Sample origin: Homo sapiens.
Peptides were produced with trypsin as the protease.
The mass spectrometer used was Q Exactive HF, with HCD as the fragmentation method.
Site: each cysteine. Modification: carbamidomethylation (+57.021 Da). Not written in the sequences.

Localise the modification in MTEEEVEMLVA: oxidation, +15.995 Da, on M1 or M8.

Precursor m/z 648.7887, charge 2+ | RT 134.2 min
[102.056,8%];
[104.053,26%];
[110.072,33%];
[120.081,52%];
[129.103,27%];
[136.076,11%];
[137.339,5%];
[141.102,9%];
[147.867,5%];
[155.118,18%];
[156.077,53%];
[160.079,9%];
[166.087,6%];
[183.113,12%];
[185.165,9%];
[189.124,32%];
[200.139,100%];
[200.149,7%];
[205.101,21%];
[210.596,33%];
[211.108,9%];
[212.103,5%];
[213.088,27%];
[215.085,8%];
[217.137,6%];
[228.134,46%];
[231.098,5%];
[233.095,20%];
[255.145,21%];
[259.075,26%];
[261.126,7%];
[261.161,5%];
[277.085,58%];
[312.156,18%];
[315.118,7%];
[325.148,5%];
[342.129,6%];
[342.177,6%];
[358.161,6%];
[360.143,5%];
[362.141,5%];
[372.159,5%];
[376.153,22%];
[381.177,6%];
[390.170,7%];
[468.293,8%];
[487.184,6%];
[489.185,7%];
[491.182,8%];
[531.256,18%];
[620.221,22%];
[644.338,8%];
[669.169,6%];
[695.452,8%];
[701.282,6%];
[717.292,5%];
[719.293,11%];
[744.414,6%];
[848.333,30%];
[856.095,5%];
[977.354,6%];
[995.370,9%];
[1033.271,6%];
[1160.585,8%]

Evidence: b_2 at 233.095, b_5 at 620.221 and b_7 at 848.333. Fits M8. Does not fit M1. So it is M8: MTEEEVEM[Oxidation]LVA.

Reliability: 0.99
Ion assignments: 102.056 [immonium E]; 104.053 [immonium M]; 189.124 [y_2]; 205.101 [a_2]; 215.085 [b_2-H2O]; 233.095 [b_2]; 342.129 [internal TEE-H2O]; 358.161 [internal EEV]; 360.143 [internal TEE]; 362.141 [b_3]; 372.159 [internal EM[Oxidation]L-H2O]; 376.153 [internal VEM[Oxidation]]; 390.170 [internal EM[Oxidation]L]; 489.185 [internal TEEE]; 491.182 [b_4]; 620.221 [b_5]; 701.282 [b_6-H2O]; 719.293 [b_6]; 848.333 [b_7]; 977.354 [b_8-H2O]; 995.370 [b_8]